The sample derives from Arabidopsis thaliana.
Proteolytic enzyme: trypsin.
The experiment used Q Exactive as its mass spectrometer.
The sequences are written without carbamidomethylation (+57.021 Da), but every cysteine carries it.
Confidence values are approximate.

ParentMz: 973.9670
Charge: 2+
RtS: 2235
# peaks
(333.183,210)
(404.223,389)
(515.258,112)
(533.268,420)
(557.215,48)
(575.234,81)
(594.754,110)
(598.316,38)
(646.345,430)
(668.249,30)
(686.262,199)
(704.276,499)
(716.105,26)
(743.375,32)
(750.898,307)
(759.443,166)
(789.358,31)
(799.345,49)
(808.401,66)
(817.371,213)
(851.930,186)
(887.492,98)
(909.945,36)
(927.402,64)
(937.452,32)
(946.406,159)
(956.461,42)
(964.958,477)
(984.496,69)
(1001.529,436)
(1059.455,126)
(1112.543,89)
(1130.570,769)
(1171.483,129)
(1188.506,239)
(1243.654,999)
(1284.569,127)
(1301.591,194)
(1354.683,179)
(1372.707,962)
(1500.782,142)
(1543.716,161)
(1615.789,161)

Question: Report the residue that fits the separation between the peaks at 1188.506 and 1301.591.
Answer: Observed difference: 113.085. Matching residue: leucine or isoleucine (L/I). Residue mass: 113.084.

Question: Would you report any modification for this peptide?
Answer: Yes, the following: acetylation on the N-terminus.

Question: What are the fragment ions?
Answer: 333.183 y3, 557.215 b5-H2O, 575.234 b5, 594.754 b10²⁺, 646.345 y6, 686.262 b6-H2O, 704.276 b6, 750.898 y13²⁺, 799.345 b7-H2O, 808.401 y14²⁺, 817.371 b7, 851.930 y15²⁺, 887.492 y8, 946.406 b8, 964.958 parent-H2O²⁺, 984.496 y9-NH3, 1001.529 y9, 1112.543 y10-H2O, 1130.570 y10, 1171.483 b10-NH3, 1188.506 b10, 1243.654 y11, 1284.569 b11-NH3, 1301.591 b11, 1354.683 y12-H2O, 1372.707 y12, 1500.782 y13, 1543.716 b13, 1615.789 y14

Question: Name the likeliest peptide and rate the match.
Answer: {"(ac)-SDSDKELENQIIEAGEK": 0.99}

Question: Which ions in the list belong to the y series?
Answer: y3, y6, y8, y9, y10, y11, y12, y13, y14 and y15.

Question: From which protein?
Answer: Sister chromatid cohesion protein PDS5 homolog C (PDS5C, Q8GUP3), residues 2 to 18 (other genes whose proteins hold it: 1).

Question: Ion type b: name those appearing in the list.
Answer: b5, b6, b7, b8, b10, b11 and b13.

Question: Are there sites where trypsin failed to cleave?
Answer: 1 found, after K5.